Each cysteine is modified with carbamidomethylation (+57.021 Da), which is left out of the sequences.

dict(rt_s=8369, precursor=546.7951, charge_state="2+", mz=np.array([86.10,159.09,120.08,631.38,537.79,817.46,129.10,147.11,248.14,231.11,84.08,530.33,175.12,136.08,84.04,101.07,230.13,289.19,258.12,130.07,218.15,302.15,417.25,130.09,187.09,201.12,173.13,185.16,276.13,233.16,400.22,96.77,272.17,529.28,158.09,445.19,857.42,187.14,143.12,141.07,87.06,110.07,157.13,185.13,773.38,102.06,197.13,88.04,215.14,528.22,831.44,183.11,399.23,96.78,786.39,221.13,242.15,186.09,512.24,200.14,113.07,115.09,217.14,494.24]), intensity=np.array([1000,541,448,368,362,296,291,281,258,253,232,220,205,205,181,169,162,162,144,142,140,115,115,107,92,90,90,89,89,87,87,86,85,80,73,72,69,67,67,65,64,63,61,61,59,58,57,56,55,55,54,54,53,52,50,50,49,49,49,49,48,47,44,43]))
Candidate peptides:
* QFWTLQAAK [confident]
Chemical formula: C52H77N13O13; Monoisotopic mass: 1091.5764 Da; Share of listed intensity explained: 67%; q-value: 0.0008; Observed mass: 1091.576 Da; Residues the ladder does not order: Q1-F2
Fragment ions:
- 147.11: y1
- 218.15: y2
- 289.19: y3
- 417.25: y4
- 530.33: y5
- 631.38: y6
- 817.46: y7
- 276.13: b2
- 129.10: y1-H2O
- 130.09: y1-NH3
- 200.14: y2-H2O
- 201.12: y2-NH3
- 399.23: y4-H2O
- 400.22: y4-NH3
- 258.12: b2-H2O
- 445.19: b3-NH3
- 786.39: b6-H2O
- 101.07: a1
- 248.14: a2
- 537.79: parent-H2O++
- 187.14: int TL-CO
- 197.13: int TL-H2O
- 215.14: int TL
- 242.15: int LQ
- 84.04: immonium Q-NH3
- 84.08: immonium K-NH3
- 86.10: immonium L/I
- 120.08: immonium F
- 159.09: immonium W

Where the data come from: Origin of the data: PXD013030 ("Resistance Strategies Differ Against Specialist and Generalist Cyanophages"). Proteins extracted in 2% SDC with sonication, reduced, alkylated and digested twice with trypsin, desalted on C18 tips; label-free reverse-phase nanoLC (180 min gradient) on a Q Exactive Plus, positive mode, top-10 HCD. The sample: organism: Synechococcus; treatment: cyanophage infection. Proteins were digested with trypsin. The data were collected using HCD fragmentation.